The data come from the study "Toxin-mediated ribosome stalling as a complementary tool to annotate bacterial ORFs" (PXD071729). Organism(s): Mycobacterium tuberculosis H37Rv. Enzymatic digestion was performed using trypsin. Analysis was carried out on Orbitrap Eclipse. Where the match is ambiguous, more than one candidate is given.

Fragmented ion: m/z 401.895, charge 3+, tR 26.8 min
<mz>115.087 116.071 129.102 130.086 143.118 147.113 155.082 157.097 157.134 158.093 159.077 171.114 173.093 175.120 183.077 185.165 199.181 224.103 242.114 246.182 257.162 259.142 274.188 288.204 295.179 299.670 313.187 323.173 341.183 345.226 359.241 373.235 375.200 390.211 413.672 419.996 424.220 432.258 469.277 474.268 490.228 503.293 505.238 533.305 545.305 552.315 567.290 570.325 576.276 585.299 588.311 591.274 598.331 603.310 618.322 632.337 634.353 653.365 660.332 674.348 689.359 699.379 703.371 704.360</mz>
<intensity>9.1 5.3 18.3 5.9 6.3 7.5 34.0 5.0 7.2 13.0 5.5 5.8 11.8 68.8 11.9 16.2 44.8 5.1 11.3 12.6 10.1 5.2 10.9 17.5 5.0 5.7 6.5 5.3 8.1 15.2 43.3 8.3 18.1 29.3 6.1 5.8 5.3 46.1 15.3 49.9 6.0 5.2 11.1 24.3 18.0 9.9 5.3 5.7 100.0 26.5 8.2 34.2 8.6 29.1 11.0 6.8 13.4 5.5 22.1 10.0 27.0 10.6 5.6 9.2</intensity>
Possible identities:
  KPGSVTTTSAVR (secure)
Explained intensity: 25%; Cleavages seen: 7 of 11; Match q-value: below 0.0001; Source protein: GTP cyclohydrolase 1 (folE, P9WN57); Neutral mass: 1202.663 Da; Stretches of unproven order: K1-V5
Annotation: 158.093: y1-NH3; 175.120: y1; 224.103: int(PGS-H2O); 242.114: int(PGS); 257.162: y2-NH3; 274.188: y2; 341.183: int(PGSV); 345.226: y3; 432.258: y4; 469.277: b5; 533.305: y5; 552.315: b6-H2O; 570.325: b6; 634.353: y6; 653.365: b7-H2O